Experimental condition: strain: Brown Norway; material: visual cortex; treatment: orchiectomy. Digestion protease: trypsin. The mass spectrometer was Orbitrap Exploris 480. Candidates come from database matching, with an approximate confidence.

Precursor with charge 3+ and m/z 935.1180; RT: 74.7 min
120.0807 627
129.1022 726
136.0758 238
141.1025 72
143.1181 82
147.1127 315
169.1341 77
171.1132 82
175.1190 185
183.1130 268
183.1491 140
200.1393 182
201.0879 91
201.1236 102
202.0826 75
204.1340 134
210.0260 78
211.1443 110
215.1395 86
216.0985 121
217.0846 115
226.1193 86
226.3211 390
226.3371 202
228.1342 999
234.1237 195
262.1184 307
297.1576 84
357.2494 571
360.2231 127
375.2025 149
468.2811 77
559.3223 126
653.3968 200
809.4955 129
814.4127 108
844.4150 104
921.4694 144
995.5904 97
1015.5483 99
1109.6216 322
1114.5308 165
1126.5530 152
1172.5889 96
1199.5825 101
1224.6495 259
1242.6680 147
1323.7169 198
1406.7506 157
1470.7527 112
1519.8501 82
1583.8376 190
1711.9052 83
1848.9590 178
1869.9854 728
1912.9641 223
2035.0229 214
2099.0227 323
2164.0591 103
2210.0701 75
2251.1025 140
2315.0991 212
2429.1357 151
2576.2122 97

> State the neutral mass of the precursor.
The neutral mass is 2802.332 Da, from (m/z − 1.00728) × 3.

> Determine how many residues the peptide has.
Its length is 24 residues.

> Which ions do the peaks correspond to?
147.11 y1; 357.25 y3; 653.40 y6; 809.50 y7; 1109.62 y9; 1224.65 y10; 1323.72 y11; 1470.75 y12; 1583.84 y13; 921.47 y15²⁺; 1912.96 y16; 2099.02 y18; 1114.53 y19²⁺; 2315.10 y20; 2429.14 y21; 2576.21 y22; 228.13 b2; 375.20 b3; 129.10 y1-H2O; 468.28 y4-NH3; 1406.75 y12-CH4SO; 1848.96 y16-CH4SO; 2035.02 y18-CH4SO; 2164.06 y19-CH4SO; 2210.07 y19-H2O; 2251.10 y20-CH4SO; 200.14 a2; 183.15 int(PL-CO); 201.09 int(EA); 202.08 int(NS); 211.14 int(PL); 226.12 int(QP); 234.12 int(NF-CO); 262.12 int(NF); 297.16 int(PAQ); 120.08 imm(F)

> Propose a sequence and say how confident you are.
LNFNSEGEAEELM[Oxidation]VDNWRPAQPLK, confident, 99%

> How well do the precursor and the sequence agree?
Calculation gives m/z 935.1167, hence an error of +1.4 ppm.

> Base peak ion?
The peak at m/z 228.1342 is b2: the first 2 residues (LN), charge 1+.

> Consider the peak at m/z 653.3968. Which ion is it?
Peak at m/z 653.3968, assigned y6: the last 6 residues (PAQPLK), charge 1+.

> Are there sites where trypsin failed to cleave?
There are none.